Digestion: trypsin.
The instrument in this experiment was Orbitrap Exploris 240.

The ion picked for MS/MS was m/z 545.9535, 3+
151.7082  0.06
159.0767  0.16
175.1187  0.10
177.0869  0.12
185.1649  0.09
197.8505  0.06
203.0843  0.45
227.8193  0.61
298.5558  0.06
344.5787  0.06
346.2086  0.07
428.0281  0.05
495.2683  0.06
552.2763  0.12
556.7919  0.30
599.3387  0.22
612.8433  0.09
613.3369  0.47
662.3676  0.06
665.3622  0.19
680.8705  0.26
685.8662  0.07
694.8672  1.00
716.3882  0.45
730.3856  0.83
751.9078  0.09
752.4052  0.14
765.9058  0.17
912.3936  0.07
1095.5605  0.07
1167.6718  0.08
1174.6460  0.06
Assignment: EQNRRVEISIYAAS
Reliability: 0.90
Molecular formula: C69H114N22O24; Monoisotopic mass: 1634.8376 Da; Neutral mass: 1634.839 Da
Peak assignments: y2 177.0869, b9++ 556.7919, b10++ 613.3369, b11++ 694.8672, b12++ 730.3856, b13++ 765.9058, y2-H2O 159.0767, y12-H2O++ 680.8705, b9-NH3 1095.5605, b11-H2O++ 685.8662